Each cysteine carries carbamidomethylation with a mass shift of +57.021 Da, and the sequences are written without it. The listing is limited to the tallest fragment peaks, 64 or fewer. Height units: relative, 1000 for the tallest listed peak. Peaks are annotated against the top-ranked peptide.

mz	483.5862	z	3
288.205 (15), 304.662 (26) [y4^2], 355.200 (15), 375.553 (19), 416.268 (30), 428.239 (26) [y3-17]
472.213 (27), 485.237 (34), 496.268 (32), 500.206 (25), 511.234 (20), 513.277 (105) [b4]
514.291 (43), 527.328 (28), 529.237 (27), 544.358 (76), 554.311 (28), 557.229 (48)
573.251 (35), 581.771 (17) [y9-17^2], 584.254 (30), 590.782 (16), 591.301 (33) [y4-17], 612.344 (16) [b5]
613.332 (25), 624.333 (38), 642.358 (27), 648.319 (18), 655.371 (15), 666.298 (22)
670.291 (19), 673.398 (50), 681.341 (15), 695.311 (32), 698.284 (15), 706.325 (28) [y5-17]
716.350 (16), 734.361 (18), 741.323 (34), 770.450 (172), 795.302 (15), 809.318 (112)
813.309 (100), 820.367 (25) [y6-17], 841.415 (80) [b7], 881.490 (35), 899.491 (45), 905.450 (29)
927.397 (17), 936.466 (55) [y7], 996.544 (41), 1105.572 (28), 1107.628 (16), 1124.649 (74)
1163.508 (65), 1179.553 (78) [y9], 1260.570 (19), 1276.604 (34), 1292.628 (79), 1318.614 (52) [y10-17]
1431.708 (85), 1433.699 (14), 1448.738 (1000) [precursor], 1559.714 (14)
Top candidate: LRQDVNDYNRR (90%)
Chemical formula: C59H97N23O20
Mass error: +6.0 ppm
Intensity explained: 45%
Cleavages seen: 4 of 10
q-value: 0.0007
Protein: E3 ubiquitin-protein ligase RNF170 (Rnf170, Q8CBG9)
Residues: 180-190
Taxon: Mus musculus
Order taken from the database: L1-R2, Q3-D4, N6-D7, Y8-R11

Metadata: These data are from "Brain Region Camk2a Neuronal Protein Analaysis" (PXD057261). The sample was sourced from Mus musculus. The sample: extract: BONCAT-labelled protein enrichment (DBCO beads). The enzyme used for digestion was trypsin. Instrument: timsTOF Pro.